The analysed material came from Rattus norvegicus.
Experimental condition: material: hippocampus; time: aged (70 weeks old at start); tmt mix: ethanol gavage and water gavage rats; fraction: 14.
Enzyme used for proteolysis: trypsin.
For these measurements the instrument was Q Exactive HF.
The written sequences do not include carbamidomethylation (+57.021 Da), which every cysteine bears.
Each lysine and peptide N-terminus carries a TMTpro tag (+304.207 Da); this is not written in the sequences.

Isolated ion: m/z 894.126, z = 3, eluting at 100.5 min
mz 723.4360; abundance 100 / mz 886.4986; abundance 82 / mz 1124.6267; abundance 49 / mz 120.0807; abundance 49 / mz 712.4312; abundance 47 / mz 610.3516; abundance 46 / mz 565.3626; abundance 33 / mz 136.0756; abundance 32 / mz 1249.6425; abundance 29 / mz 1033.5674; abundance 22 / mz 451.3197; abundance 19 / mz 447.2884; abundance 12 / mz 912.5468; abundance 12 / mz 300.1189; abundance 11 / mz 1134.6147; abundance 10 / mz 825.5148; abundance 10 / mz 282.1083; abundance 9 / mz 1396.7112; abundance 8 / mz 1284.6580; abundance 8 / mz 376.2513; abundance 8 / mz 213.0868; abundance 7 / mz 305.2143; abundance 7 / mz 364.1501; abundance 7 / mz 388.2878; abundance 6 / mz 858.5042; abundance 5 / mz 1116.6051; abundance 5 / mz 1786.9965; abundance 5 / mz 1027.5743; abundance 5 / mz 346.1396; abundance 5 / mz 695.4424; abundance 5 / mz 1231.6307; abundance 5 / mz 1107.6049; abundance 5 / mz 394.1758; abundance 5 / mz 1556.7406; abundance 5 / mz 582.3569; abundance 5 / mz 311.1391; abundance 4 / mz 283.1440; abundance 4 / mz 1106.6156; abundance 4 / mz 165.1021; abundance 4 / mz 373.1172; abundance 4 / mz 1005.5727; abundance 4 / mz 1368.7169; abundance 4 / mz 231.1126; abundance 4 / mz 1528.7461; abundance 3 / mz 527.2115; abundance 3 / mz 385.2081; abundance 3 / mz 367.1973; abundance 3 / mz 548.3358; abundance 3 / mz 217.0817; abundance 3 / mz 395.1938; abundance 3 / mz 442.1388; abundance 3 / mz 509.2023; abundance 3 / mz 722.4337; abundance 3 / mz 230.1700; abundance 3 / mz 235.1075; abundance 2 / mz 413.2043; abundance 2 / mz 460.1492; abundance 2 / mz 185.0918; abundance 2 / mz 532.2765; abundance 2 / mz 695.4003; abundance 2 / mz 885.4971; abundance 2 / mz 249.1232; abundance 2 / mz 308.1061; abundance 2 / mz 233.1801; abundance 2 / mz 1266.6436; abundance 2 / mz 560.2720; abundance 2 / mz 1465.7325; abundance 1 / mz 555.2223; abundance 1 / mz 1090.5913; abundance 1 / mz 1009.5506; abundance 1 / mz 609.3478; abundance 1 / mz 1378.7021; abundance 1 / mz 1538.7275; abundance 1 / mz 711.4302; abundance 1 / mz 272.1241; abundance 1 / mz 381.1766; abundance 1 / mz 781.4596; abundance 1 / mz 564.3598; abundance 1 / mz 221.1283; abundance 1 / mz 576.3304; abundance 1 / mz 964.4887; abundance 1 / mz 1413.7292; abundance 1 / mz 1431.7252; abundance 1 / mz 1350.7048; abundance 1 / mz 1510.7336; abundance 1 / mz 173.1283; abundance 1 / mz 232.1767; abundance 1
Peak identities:
- b4, 723.4360
- b5, 886.4986
- y7, 1124.6267
- immonium F, 120.0807
- y3, 712.4312
- b3, 610.3516
- y2, 565.3626
- immonium Y, 136.0756
- b8, 1249.6425
- b6, 1033.5674
- y1, 451.3197
- b2, 447.2884
- y5, 912.5468
- internal PDS, 300.1189
- b7, 1134.6147
- y4, 825.5148
- internal PDS-H2O, 282.1083
- b9, 1396.7112
- y8, 1284.6580
- b1, 376.2513
- internal PD, 213.0868
- whole tag, 305.2143
- internal FTD, 364.1501
- a5, 858.5042
- b7-H2O, 1116.6051
- y6, 1027.5743
- internal FTD-H2O, 346.1396
- a4, 695.4424
- b8-H2O, 1231.6307
- y7-NH3, 1107.6049
- b10, 1556.7406
- a3, 582.3569
- internal YF, 311.1391
- internal YF-CO, 283.1440
- y7-H2O, 1106.6156
- internal CPD, 373.1172
- a6, 1005.5727
- a9, 1368.7169
- internal FT-H2O, 231.1126
- y10-H2O, 1528.7461
- internal YFTD, 527.2115
- y2-NH3, 548.3358
- internal TD, 217.0817
- internal AY, 235.1075
- internal PDSL, 413.2043
- internal CPDS, 460.1492
- internal PD-CO, 185.0918
- y3-NH3, 695.4003
- internal FT, 249.1232
- internal FC, 308.1061
- y8-H2O, 1266.6436
- internal PDSLF, 560.2720
- b9-H2O, 1378.7021
- b10-H2O, 1538.7275
- internal FT-CO, 221.1283
- y9, 1431.7252
Likeliest peptide: AAYIYFTDFCPDSLFNK, 99%
Molecular formula: C114[13C]14H184N22[15N]4O34S | Calculated monoisotopic mass: 2679.3540 Da | Matched intensity: 91% | Protein: Syntaxin binding protein 3 (Stxbp3, Q99PV2) | Organism: Rattus norvegicus | Precursor neutral mass: 2679.356 Da | Residues the ladder does not order: none